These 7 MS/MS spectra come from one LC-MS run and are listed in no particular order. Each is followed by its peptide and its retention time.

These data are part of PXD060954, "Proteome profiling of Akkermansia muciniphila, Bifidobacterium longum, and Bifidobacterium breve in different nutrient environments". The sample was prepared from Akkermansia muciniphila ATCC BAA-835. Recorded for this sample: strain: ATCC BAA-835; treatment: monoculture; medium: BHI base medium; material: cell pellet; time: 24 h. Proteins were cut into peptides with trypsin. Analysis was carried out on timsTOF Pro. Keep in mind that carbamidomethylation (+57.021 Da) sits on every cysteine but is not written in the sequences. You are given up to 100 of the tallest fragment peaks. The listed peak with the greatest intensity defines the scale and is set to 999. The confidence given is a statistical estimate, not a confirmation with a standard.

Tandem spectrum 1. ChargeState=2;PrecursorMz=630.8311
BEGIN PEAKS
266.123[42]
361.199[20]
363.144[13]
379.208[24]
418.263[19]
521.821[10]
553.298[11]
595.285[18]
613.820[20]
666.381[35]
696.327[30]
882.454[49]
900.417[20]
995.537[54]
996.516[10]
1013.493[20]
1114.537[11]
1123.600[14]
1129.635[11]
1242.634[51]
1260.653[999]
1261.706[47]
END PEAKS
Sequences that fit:
  HQLTDTFGLTK (0.99)
Annotation:
- b(2), 266.12
- b(3)-H2O, 361.20
- b(3), 379.21
- y(4), 418.26
- y(10)-H2O²⁺, 553.30
- b(5), 595.29
- y(6), 666.38
- b(6), 696.33
- y(8), 882.45
- b(8), 900.42
- y(9), 995.54
- b(9), 1013.49
- b(10), 1114.54
- y(10), 1123.60
- p, 1260.65
tR = 15.3 min

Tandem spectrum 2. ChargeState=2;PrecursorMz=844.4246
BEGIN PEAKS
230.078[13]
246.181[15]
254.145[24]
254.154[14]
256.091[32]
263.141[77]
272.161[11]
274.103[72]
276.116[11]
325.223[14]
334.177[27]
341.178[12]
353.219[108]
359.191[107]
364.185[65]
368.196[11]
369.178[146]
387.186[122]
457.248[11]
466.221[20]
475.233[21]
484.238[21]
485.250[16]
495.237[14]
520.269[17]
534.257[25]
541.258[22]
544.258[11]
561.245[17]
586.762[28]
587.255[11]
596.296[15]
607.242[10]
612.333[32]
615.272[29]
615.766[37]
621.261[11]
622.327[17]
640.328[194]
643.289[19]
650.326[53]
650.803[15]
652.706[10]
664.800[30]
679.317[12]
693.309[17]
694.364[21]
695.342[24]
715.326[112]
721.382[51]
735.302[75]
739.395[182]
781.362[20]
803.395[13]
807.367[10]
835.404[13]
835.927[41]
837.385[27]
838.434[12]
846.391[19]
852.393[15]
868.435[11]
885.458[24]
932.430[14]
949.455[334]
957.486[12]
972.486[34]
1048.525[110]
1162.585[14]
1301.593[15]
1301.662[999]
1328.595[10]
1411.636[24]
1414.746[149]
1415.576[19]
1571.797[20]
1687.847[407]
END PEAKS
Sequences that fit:
  N(+0.98)GTLPGVVPAMNFGGGAK (0.98)
Annotation:
- b(3)-H2O, 256.09
- internal GTL, 272.16
- b(3), 274.10
- internal PGVV, 353.22
- a(4), 359.19
- b(4)-H2O, 369.18
- b(4), 387.19
- y(10)²⁺, 475.23
- b(5), 484.24
- b(6), 541.26
- internal PAMNF, 561.25
- a(7), 612.33
- b(7), 640.33
- y(7), 650.33
- b(8)-H2O, 721.38
- b(8), 739.40
- y(8), 781.36
- y(9), 852.39
- y(10)-NH3, 932.43
- y(10), 949.46
- y(11), 1048.53
- y(14), 1301.66
- y(15), 1414.75
- p, 1687.85
tR = 21.3 min

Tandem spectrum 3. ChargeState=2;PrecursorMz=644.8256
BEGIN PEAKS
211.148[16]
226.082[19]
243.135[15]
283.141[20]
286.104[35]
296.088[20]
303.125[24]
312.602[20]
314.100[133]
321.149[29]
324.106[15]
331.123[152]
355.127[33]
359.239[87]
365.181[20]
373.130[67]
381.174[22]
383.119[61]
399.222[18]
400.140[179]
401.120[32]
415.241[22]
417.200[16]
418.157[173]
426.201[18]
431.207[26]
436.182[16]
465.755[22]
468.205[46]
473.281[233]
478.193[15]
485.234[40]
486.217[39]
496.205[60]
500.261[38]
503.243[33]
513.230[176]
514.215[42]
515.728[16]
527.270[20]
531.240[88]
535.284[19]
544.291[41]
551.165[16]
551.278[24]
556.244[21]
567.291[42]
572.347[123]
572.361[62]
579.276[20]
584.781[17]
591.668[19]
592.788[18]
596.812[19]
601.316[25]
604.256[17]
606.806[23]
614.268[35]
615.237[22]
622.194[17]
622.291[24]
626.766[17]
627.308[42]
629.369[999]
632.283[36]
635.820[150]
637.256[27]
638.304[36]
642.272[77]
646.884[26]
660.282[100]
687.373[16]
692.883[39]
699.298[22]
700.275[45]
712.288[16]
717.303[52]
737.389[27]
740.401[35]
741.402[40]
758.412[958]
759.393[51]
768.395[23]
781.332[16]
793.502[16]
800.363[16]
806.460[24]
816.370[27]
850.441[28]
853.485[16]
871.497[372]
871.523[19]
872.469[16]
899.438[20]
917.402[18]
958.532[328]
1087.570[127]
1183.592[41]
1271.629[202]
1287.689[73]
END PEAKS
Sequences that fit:
  SNESLEGVNLAR (0.99)
Annotation:
- internal LE, 243.14
- a(3), 303.13
- b(3)-NH3, 314.10
- b(3), 331.12
- y(3), 359.24
- internal LEGV, 399.22
- b(4)-H2O, 400.14
- b(4), 418.16
- y(4), 473.28
- a(5), 503.24
- b(5)-H2O, 513.23
- b(5)-NH3, 514.22
- b(5), 531.24
- y(10)-H2O²⁺, 535.28
- y(10)²⁺, 544.29
- y(5), 572.35
- y(11)²⁺, 601.32
- y(6), 629.37
- a(6), 632.28
- p-H2O²⁺, 635.82
- b(6)-H2O, 642.27
- b(6), 660.28
- b(7)-H2O, 699.30
- b(7)-NH3, 700.28
- b(7), 717.30
- y(7)-H2O, 740.40
- y(7), 758.41
- b(8), 816.37
- y(8)-H2O, 853.49
- y(8), 871.50
- y(9), 958.53
- y(10), 1087.57
- y(11)-H2O, 1183.59
tR = 15.1 min

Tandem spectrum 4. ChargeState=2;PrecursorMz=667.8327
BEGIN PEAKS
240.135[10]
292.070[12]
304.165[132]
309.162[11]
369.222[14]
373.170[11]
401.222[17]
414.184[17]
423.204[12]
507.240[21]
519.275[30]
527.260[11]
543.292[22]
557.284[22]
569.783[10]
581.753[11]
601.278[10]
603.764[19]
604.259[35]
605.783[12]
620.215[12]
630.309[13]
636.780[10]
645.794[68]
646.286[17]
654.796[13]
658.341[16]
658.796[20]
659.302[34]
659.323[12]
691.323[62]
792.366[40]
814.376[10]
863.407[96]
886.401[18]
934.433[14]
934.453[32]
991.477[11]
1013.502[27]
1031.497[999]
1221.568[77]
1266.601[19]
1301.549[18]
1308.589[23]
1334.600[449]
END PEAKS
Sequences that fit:
  IW(+3.99)PAATGDASVDK (0.90)
Annotation:
- internal PAA, 240.14
- b(2), 304.17
- internal DASV, 373.17
- b(3), 401.22
- y(9)-H2O²⁺, 423.20
- y(5), 519.28
- b(5), 543.29
- p-NH3²⁺, 659.32
- y(7), 691.32
- y(8), 792.37
- y(9), 863.41
- y(10), 934.45
- y(11), 1031.50
- y(12), 1221.57
tR = 13.2 min

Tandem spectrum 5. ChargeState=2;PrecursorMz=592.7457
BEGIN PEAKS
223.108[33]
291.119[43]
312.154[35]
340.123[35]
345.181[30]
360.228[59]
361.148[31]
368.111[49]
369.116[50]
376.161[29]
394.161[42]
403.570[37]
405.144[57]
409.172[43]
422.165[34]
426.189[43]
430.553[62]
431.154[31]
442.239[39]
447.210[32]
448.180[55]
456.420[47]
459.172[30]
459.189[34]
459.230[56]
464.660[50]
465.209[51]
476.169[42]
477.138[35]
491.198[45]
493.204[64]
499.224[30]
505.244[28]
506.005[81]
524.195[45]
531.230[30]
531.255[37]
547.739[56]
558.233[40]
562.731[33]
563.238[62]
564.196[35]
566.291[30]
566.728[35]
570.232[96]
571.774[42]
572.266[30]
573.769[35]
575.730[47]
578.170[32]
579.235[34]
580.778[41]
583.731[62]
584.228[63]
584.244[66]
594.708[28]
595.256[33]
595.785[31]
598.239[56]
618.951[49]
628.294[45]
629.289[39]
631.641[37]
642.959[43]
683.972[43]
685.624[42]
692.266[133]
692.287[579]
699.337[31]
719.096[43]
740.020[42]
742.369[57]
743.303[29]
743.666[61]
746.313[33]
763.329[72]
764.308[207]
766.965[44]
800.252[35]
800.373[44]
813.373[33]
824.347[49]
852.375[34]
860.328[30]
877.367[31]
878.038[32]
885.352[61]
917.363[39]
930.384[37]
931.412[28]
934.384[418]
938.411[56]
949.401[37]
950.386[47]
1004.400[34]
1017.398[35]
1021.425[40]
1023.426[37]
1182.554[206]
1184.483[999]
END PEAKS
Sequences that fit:
  YSGNAPADM(+15.99)DK (0.99)
Annotation:
- a(2), 223.11
- b(4)-NH3, 405.14
- y(3), 409.17
- b(4), 422.17
- internal PADM(+15.99), 431.15
- y(9)-NH3²⁺, 459.19
- a(5), 465.21
- b(5)-NH3, 476.17
- b(5), 493.20
- y(4), 524.20
- p-H2O²⁺, 583.73
- p-NH3²⁺, 584.23
- y(6)-CH4SO, 628.29
- y(6), 692.29
- y(7)-NH3, 746.31
- y(7), 763.33
- y(8)-CH4SO, 813.37
- y(8)-NH3, 860.33
- y(8), 877.37
- y(9)-NH3, 917.36
- y(9), 934.38
- y(10)-NH3, 1004.40
- y(10), 1021.43
- p, 1184.48
tR = 6.5 min

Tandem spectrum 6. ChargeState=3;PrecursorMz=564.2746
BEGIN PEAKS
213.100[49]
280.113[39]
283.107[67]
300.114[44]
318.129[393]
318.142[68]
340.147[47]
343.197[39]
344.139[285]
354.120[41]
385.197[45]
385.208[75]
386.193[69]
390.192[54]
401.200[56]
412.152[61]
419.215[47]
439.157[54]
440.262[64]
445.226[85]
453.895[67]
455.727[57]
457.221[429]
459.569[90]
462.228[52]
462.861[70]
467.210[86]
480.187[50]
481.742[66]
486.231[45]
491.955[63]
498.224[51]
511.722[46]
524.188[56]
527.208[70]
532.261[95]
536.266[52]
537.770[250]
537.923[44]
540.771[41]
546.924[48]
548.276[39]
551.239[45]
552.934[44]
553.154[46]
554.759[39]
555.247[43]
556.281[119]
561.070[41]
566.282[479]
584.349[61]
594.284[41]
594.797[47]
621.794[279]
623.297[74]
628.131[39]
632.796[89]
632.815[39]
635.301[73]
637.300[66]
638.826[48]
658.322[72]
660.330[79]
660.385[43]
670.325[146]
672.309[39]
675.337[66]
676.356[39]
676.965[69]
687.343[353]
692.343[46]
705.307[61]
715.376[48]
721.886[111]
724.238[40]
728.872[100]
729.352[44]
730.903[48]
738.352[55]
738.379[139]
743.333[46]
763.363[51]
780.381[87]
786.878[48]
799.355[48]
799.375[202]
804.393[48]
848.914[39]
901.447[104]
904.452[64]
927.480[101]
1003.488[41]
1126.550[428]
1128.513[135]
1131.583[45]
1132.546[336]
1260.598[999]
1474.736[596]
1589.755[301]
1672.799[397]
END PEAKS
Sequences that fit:
  TDTLEGFKENVIMGH (0.99)
Annotation:
- y(2), 213.10
- b(3)-H2O, 300.11
- b(3), 318.13
- y(3), 344.14
- internal TLEG, 401.20
- y(8)-NH3²⁺, 455.73
- y(4), 457.22
- y(9)²⁺, 537.77
- y(5), 556.28
- y(10)²⁺, 566.28
- y(11)-H2O²⁺, 621.79
- y(6), 670.33
- y(12)²⁺, 687.34
- y(13)-H2O²⁺, 728.87
- y(13)-NH3²⁺, 729.35
- y(14)-NH3²⁺, 786.88
- y(7), 799.38
- y(8), 927.48
- b(9)-H2O, 1003.49
- y(11), 1260.60
- y(13), 1474.74
- y(14), 1589.76
tR = 17.1 min

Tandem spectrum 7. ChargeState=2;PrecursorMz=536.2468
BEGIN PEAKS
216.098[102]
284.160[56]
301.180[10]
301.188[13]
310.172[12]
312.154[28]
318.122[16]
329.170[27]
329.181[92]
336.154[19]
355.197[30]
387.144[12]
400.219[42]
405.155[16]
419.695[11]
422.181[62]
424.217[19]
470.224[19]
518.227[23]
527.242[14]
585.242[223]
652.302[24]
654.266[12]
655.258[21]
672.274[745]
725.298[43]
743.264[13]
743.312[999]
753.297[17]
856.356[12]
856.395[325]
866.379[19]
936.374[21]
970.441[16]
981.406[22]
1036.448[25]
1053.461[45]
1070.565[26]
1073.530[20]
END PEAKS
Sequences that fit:
  TNIASYSCR (0.99)
Annotation:
- b(2), 216.10
- a(3), 301.19
- b(3)-NH3, 312.15
- y(2)-NH3, 318.12
- b(3), 329.18
- b(4), 400.22
- y(3)-NH3, 405.16
- y(7)-H2O²⁺, 419.70
- y(3), 422.18
- b(5)-NH3, 470.22
- p-H2O²⁺, 527.24
- y(4), 585.24
- y(5)-H2O, 654.27
- y(5), 672.27
- y(6)-H2O, 725.30
- y(6), 743.31
- y(7), 856.40
- y(8), 970.44
tR = 9.4 min